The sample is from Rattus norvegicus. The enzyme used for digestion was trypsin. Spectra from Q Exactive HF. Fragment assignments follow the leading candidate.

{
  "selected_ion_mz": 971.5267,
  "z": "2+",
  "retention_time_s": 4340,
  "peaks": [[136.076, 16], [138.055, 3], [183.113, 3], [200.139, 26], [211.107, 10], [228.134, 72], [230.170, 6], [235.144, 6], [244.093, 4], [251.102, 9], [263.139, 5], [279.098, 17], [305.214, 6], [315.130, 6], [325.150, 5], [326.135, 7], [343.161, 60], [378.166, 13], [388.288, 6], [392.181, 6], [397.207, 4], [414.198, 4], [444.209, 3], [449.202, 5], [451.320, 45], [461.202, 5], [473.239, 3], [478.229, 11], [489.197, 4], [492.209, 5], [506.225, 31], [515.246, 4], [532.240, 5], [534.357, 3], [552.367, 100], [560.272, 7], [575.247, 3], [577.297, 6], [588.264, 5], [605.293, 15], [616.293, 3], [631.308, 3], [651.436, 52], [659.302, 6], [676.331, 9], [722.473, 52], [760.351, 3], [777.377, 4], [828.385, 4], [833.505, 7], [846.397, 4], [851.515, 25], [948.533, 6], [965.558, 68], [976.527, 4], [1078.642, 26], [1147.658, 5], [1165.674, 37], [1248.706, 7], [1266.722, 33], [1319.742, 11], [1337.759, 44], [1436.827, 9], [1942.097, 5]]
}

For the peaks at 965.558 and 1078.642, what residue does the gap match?
The gap comes to 113.084. The residue that fits is leucine or isoleucine (L/I), residue mass 113.084.

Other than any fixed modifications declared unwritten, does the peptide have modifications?
Modified: yes (a TMTpro tag on K15).

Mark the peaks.
552.37 [y2], 228.13 [b2], 965.56 [y6], 343.16 [b3], 651.44 [y3], 722.47 [y4], 451.32 [y1], 1337.76 [y10], 1165.67 [y8], 1266.72 [y9], 506.23 [b4], 1078.64 [y7], 200.14 [a2], 851.52 [y5], 279.10 [internal DY], 136.08 [Y immonium], 605.29 [b5], 378.17 [internal DYV], 478.23 [a4], 1319.74 [y10-H2O], 211.11 [b2-NH3], 676.33 [b6], 1436.83 [y11], 251.10 [internal DY-CO], 833.51 [y5-H2O], 326.14 [b3-NH3], 1248.71 [y9-H2O], 305.21 [intact tag], 659.30 [b6-NH3], 577.30 [a5], 948.53 [y6-NH3], 315.13 [internal NEA], 235.14 [internal YV-CO], 392.18 [internal LDY], 1147.66 [y8-H2O], 325.15 [b3-H2O], 449.20 [internal DYVA], 588.26 [b5-NH3], 263.14 [internal YV], 414.20 [internal NEAV], 244.09 [internal NE], 777.38 [b7], 489.20 [b4-NH3], 846.40 [b8-H2O], 444.21 [internal SINE], 760.35 [b7-NH3], 534.36 [y2-H2O]

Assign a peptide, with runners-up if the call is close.
* NLDYVATSINEAVTK(+304.21) - confident, 99%

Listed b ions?
b2, b3, b4, b5, b6 and b7.